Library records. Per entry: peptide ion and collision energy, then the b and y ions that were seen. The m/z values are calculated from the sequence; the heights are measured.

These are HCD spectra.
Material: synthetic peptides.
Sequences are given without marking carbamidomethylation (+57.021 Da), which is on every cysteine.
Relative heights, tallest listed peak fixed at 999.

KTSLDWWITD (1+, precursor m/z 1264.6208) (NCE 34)
230.150 / 140 b2, 235.092 / 60 y2, 317.182 / 80 b3
430.266 / 250 b4, 534.256 / 60 y4, 545.293 / 999 b5
731.372 / 849 b6, 917.452 / 839 b7, 1030.536 / 509 b8
1131.583 / 130 b9

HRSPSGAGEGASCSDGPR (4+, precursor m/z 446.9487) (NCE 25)
175.119 / 20 y1, 266.130 / 30 y5^2, 272.172 / 30 y2
294.167 / 20 b2, 312.814 / 10 b10^3, 329.193 / 310 y3
336.493 / 30 b11^3, 346.145 / 90 y6^2, 347.175 / 30 b7^2
365.504 / 90 b12^3, 375.686 / 70 b8^2, 389.661 / 80 y7^2
440.207 / 180 b9^2, 444.220 / 190 y4, 468.718 / 999 b10^2
504.236 / 619 b11^2, 531.252 / 549 y5, 547.752 / 210 b12^2
627.768 / 50 b13^2, 691.283 / 200 y6, 693.343 / 30 b7
750.364 / 10 b8, 778.315 / 120 y7, 936.428 / 20 b10

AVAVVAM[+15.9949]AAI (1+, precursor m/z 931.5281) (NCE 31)
171.113 / 160 b2, 242.150 / 609 b3, 274.176 / 30 y3
341.218 / 999 b4, 421.212 / 80 y4, 440.287 / 270 b5
492.249 / 50 y5, 511.324 / 270 b6, 591.317 / 10 y6
658.359 / 150 b7, 729.396 / 110 b8, 800.433 / 30 b9

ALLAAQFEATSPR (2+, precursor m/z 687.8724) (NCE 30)
175.119 / 40 y1, 185.128 / 719 b2, 272.172 / 130 y2
298.213 / 589 b3, 359.204 / 190 y3, 369.250 / 210 b4
440.287 / 90 b5, 460.251 / 150 y4, 468.233 / 20 y8^2
503.751 / 20 y9^2, 531.289 / 320 y5, 568.345 / 30 b6
595.812 / 50 y11^2, 660.331 / 410 y6, 715.414 / 20 b7
807.400 / 839 y7, 935.458 / 729 y8, 1006.495 / 999 y9
1077.532 / 849 y10, 1190.616 / 270 y11

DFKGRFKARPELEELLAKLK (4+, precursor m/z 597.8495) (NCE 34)
147.113 / 739 y1, 260.197 / 569 y2, 263.103 / 50 b2
286.710 / 80 y5^2, 343.252 / 60 y6^2, 388.292 / 120 y3
459.329 / 699 y4, 482.605 / 70 b12^3, 525.619 / 210 b13^3
553.815 / 50 b9^2, 568.634 / 390 b14^3, 572.413 / 609 y5
593.358 / 360 y10^2, 606.328 / 120 b15^3, 666.733 / 370 y17^3
666.862 / 130 b11^2, 685.497 / 180 y6, 709.432 / 739 y18^3
723.404 / 80 b12^2, 748.095 / 160 b19^3, 758.455 / 120 y19^3
787.926 / 390 b13^2, 814.540 / 90 y7, 852.447 / 999 b14^2
908.989 / 559 b15^2, 965.531 / 280 b16^2, 1001.049 / 270 b17^2

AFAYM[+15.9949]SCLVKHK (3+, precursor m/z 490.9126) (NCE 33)
147.113 / 273 y1, 219.113 / 579 b2, 284.172 / 326 y2
290.150 / 74 b3, 392.729 / 21 y6^2, 412.267 / 210 y3
436.245 / 53 y7^2, 509.762 / 284 y8^2, 511.335 / 116 y4
591.294 / 999 y9^2, 624.419 / 84 y5, 626.812 / 641 y10^2
700.347 / 95 y11^2, 784.450 / 95 y6, 871.482 / 337 y7
1018.517 / 126 y8

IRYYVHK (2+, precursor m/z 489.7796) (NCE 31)
147.113 / 330 y1, 270.192 / 50 b2, 284.172 / 230 y2
383.240 / 20 y3, 416.727 / 220 b6^2, 433.256 / 30 b3
596.319 / 190 b4, 695.388 / 999 b5, 709.367 / 60 y5
832.446 / 539 b6

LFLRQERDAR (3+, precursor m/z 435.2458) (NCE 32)
175.119 / 200 y1, 246.156 / 999 y2, 259.146 / 100 y4^2
361.183 / 100 y3, 472.277 / 67 b7^2, 529.791 / 999 b8^2
658.404 / 67 b5, 787.446 / 67 b6